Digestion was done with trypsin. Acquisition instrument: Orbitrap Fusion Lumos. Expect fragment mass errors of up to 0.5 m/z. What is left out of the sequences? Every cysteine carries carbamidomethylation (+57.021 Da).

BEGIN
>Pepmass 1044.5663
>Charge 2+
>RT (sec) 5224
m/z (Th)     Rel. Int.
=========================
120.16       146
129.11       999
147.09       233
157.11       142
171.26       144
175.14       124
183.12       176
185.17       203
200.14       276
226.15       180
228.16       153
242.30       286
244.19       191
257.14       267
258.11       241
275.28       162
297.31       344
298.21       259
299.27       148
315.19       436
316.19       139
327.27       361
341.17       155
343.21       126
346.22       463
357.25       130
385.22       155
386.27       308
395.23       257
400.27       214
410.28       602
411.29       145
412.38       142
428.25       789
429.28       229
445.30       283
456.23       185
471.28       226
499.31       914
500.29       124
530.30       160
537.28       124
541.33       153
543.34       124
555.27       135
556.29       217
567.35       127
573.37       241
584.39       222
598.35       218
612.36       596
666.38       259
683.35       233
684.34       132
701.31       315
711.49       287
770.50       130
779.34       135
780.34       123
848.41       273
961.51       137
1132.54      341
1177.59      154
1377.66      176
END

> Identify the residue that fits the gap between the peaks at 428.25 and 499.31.
Between the peaks lies a gap of 71.06, matching alanine (A), for which the residue mass is 71.04.

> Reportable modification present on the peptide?
No modifications to list.

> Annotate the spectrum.
y1 147.09
y2 275.28
y3 346.22
y4 445.30
y5 573.37
y6 701.31
y7 848.41
y8 961.51
y10 1132.54
y12 1377.66
b3 315.19
b4 428.25
b5 499.31
b6 612.36
b7 711.49
y1-H2O 129.11
y2-H2O 257.14
y5-NH3 556.29
y6-H2O 683.35
b4-H2O 410.28
a4 400.27
a5 471.28
a6 584.39
y5-H2O or b11-H2O++ 555.27
Imm-F 120.16
b4 iso1 429.28
b5 iso1 500.29

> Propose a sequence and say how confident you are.
ADKIAIVNMGNLFQQVAQK [99%]

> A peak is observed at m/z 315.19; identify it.
For m/z 315.19, the assignment is b3: the first 3 residues (ADK), charge 1+.

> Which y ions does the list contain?
y1, y2, y3, y4, y5, y6, y7, y8, y10 and y12.

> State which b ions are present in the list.
b3, b4, b5, b6 and b7.